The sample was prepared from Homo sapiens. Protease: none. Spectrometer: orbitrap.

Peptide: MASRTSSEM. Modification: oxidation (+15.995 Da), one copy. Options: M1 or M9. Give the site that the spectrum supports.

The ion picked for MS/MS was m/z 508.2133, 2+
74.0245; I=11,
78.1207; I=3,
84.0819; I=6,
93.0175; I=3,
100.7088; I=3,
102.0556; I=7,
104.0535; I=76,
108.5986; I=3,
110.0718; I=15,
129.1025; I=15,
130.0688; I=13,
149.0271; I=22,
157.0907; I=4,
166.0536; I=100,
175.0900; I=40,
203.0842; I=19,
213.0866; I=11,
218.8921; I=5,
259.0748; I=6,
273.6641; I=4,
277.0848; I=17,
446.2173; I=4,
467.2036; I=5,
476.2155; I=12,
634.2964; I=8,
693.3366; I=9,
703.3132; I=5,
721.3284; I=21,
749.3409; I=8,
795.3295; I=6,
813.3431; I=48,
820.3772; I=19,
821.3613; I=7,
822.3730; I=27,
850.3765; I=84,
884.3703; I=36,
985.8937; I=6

A modification at M9 accounts for y_1 at 166.0536, y_7 at 813.3431 and y_8 at 884.3703, whereas one at M1 does not. Answer: M9 (MASRTSSEM[Oxidation]).

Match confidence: near certain
Interpreted peaks: 166.0536 = y_1, 850.3765 = b_8, 104.0535 = immonium M, 813.3431 = y_7, 175.0900 = a_2, 884.3703 = y_8, 822.3730 = a_8, 721.3284 = b_7, 820.3772 = y_8-CH4SO, 203.0842 = b_2, 277.0848 = y_2-H2O, 476.2155 = precursor-CH4SO^2, 693.3366 = a_7, 749.3409 = y_7-CH4SO, 634.2964 = b_6, 102.0556 = immonium E, 795.3295 = y_7-H2O, 703.3132 = b_7-H2O, 446.2173 = b_4